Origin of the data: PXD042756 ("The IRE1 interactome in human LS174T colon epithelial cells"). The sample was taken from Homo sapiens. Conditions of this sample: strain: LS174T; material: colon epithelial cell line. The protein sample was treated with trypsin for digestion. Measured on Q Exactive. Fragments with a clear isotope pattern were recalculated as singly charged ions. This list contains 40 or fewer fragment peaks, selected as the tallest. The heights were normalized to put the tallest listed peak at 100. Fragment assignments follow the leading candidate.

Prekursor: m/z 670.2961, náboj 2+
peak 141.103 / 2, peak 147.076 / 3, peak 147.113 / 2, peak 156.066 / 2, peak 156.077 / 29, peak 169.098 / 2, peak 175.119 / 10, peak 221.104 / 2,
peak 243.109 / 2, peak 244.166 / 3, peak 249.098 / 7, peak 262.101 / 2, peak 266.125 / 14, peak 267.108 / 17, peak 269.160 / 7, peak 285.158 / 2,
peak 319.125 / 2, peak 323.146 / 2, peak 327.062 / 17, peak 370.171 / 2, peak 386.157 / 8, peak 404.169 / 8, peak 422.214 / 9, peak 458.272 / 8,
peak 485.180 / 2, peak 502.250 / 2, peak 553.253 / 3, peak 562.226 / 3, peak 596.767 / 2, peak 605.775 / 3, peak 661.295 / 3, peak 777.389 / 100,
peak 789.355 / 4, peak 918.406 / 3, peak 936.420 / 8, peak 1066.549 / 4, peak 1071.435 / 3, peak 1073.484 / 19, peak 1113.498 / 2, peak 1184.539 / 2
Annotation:
m/z 156.077: y1
m/z 269.160: y2
m/z 789.355: y8
m/z 936.420: y9
m/z 1073.484: y10
m/z 605.775: y11 2+
m/z 267.108: b2
m/z 404.169: b3
m/z 1071.435: b10
m/z 918.406: y9-H2O
m/z 596.767: y11-H2O 2+
m/z 249.098: b2-H2O
m/z 386.157: b3-H2O
m/z 661.295: precursor-H2O 2+
Likeliest peptide: EHHFGSSGMTLH
Reliability: almost certain
Modifications: none | Elemental formula: C57H82N18O18S | Monoisotopic mass: 1338.5775 Da | Precursor mass error: +0.1 ppm | Explained intensity: 37% | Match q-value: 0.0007